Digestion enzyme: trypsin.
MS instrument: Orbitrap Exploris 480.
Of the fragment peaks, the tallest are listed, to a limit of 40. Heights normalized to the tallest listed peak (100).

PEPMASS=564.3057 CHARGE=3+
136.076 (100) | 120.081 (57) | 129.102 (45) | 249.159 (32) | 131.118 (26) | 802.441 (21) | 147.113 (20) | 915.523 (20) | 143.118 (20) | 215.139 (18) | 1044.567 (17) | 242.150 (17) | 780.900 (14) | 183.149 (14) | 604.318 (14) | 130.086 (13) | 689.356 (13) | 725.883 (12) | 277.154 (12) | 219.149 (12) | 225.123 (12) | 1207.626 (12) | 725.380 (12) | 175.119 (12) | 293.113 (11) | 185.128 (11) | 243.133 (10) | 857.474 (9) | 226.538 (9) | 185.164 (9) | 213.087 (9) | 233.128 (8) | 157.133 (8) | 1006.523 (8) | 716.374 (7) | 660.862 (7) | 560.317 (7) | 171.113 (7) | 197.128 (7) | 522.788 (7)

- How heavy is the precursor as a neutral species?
  1689.895 Da, the result of (m/z minus 1.00728) times 3.

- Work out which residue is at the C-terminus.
  It is lysine (K).

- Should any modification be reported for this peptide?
  The answer is no.

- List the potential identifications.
  LQELYELIERQEK (0.99)

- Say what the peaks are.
  136.076: immonium Y
129.102: y1-18
249.159: int LY-28
802.441: y6
147.113: y1
915.523: y7
215.139: int EL-28
1044.567: y8
242.150: b2
780.900: y12-17^2+
604.318: y9^2+
130.086: y1-17
689.356: y5
725.883: y11^2+ 13C
277.154: int LY
225.123: b2-17
1207.626: y9
725.380: y11^2+
293.113: int YE
243.133: int EL
716.374: y11-18^2+
660.862: y10^2+
560.317: y4
522.788: y8^2+

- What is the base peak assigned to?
  For m/z 136.076, the assignment is immonium Y: the immonium ion of tyrosine.

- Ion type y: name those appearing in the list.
  y1, y4, y5, y6, y7, y8, y9, y10 and y11.